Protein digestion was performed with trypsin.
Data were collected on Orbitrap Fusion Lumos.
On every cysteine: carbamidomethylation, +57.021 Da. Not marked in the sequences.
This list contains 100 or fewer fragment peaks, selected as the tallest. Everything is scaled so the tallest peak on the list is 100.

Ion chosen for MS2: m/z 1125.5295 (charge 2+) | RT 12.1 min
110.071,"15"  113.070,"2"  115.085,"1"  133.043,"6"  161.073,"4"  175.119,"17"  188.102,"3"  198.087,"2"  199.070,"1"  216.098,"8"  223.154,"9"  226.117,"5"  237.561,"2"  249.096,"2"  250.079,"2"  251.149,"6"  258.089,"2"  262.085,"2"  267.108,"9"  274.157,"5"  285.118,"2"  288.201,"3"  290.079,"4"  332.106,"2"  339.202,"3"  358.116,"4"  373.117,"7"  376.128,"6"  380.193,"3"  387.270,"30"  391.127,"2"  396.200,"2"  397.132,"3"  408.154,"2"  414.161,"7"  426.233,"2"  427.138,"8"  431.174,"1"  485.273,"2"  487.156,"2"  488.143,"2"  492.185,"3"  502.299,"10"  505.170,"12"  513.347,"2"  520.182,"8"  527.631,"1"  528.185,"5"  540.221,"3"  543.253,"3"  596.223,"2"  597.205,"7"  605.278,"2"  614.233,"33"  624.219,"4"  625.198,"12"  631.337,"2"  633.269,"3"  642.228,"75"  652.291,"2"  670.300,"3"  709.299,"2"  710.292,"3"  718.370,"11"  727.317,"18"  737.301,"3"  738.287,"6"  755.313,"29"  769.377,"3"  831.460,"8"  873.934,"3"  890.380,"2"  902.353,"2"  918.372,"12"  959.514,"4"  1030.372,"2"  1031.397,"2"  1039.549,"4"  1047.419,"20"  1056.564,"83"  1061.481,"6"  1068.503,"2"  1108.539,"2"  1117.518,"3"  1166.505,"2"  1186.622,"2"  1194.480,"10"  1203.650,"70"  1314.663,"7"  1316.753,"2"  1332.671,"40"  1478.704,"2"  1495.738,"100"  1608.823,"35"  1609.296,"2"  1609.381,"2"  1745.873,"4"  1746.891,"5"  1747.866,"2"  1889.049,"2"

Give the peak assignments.
immonium H at 110.071 | immonium C(cam) at 133.043 | y(1) at 175.119 | a(2) at 188.102 | b(2)-H2O at 198.087 | b(2)-NH3 at 199.070 | b(2) at 216.098 | internal HI-CO at 223.154 | internal PQ at 226.117 | internal EH-H2O at 249.096 | internal HI at 251.149 | internal TC at 262.085 | internal EH at 267.108 | y(2) at 288.201 | internal CE at 290.079 | internal SED at 332.106 | internal PQL at 339.202 | b(3)-H2O at 358.116 | internal TCE-H2O at 373.117 | b(3) at 376.128 | internal EHI at 380.193 | y(3) at 387.270 | internal TCE at 391.127 | internal PQLS at 426.233 | internal CEH at 427.138 | internal SEDV at 431.174 | y(4)-NH3 at 485.273 | b(4)-H2O at 487.156 | b(4)-NH3 at 488.143 | y(4) at 502.299 | b(4) at 505.170 | internal TCEH at 528.185 | internal CEHI at 540.221 | internal EHIY at 543.253 | a(5) at 614.233 | b(5)-H2O at 624.219 | b(5)-NH3 at 625.198 | y(5) at 631.337 | b(5) at 642.228 | internal PQLSED at 670.300 | y(6) at 718.370 | a(6) at 727.317 | b(6)-H2O at 737.301 | b(6)-NH3 at 738.287 | b(6) at 755.313 | y(7) at 831.460 | a(7) at 890.380 | b(7) at 918.372 | y(8) at 959.514 | y(9)-NH3 at 1039.549 | b(8) at 1047.419 | y(9) at 1056.564 | y(17)++ at 1068.503 | b(9) at 1194.480 | y(11)-H2O at 1314.663 | y(11) at 1332.671 | y(12)-NH3 at 1478.704 | y(12) at 1495.738 | y(13) at 1608.823 | y(14) at 1745.873 | y(14) iso1 at 1746.891

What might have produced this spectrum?
NTCEHIYEFPQLSEDVIR, 99%

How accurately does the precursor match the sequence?
Calculation gives m/z 1125.5284, hence an error of +1.0 ppm.